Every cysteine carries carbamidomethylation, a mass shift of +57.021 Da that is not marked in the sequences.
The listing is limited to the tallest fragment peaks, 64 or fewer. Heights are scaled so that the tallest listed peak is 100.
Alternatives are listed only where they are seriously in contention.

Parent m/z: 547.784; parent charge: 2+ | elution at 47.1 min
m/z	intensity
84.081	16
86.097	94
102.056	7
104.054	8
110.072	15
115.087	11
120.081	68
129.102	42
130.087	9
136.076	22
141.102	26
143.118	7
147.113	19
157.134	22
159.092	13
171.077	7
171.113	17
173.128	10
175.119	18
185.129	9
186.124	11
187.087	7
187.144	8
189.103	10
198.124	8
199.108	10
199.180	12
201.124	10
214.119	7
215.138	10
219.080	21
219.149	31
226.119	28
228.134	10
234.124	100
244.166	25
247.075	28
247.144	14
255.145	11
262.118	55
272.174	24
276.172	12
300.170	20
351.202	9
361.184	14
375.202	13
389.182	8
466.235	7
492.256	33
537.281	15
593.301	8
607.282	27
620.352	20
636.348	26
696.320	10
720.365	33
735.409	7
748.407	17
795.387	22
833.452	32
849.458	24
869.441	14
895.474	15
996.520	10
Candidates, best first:
- LWVTEDFGK (confidence 90%)
Mods: none
Calculated mass: 1093.5444 Da
Share of listed intensity explained: 29%
Bond coverage: 4 of 8
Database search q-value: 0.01
Protein: Sortilin-related receptor (PSYICH_LOCUS3696, A0A9P0CM53)
Location: 212-220
Organism: Psylliodes chrysocephalus
Precursor neutral mass: 1093.553 Da
Residues the ladder does not order: L1-W2, T4-D6, F7-G8
Fragment ions:
* 147.113 = y1
* 351.202 = y3
* 696.320 = y6
* 795.387 = y7
* 300.170 = b2
* 129.102 = y1-H2O
* 130.087 = y1-NH3
* 186.124 = y2-H2O
* 272.174 = a2
* 84.081 = immonium K-NH3
* 86.097 = immonium L/I
* 102.056 = immonium E
* 120.081 = immonium F
* 159.092 = immonium W

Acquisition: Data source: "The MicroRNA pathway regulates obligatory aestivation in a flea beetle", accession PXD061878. The sample was sourced from Psylliodes chrysocephalus. Experimental condition: material: whole body, adult females (pool of 4). The protein sample was treated with trypsin for digestion. MS instrument: Q Exactive | fragmentation: HCD.